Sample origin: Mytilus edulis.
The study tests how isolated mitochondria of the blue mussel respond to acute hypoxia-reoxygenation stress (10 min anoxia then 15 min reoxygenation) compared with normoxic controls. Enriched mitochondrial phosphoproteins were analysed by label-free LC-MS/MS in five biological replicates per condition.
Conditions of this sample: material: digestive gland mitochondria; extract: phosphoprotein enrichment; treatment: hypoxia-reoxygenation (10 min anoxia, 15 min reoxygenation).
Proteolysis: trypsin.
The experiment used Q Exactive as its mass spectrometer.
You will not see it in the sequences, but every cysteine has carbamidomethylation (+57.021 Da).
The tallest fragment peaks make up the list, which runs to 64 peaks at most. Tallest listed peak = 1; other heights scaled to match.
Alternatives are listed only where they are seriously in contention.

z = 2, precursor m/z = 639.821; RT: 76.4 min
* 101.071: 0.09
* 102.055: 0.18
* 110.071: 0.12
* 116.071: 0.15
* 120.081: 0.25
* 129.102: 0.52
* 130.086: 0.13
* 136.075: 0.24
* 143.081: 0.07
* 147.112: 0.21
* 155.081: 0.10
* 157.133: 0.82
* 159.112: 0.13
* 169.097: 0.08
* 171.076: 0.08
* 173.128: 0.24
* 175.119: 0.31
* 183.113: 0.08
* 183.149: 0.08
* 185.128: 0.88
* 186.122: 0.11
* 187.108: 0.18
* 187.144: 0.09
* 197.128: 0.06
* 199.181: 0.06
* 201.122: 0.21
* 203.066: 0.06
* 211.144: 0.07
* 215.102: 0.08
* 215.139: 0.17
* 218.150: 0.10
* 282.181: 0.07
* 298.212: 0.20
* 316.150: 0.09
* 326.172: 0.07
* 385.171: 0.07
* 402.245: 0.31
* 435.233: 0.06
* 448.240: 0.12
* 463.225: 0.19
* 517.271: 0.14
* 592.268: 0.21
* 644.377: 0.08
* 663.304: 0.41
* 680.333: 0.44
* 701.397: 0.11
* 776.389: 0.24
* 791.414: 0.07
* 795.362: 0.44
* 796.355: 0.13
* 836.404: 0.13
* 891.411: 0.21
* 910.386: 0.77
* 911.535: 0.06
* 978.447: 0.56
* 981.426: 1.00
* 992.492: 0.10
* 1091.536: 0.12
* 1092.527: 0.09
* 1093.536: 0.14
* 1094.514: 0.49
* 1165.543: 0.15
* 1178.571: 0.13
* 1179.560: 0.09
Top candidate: LALADDYDQVR
ID confidence: 99%
Theoretical neutral mass: 1277.6252 Da
Intensity explained: 50%
Bonds covered: 9 of 10
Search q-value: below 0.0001
Precursor neutral mass: 1277.627 Da
Assignments:
y8 981.426
b2 185.128
a2 157.133
y7 910.386
y9 1094.514
y6 795.362
y5 680.333
y5-NH3 663.304
y1 175.119
y3 402.245
immonium Y 136.075
b3 298.212
y10 1165.543
y4 517.271
immonium Q 101.071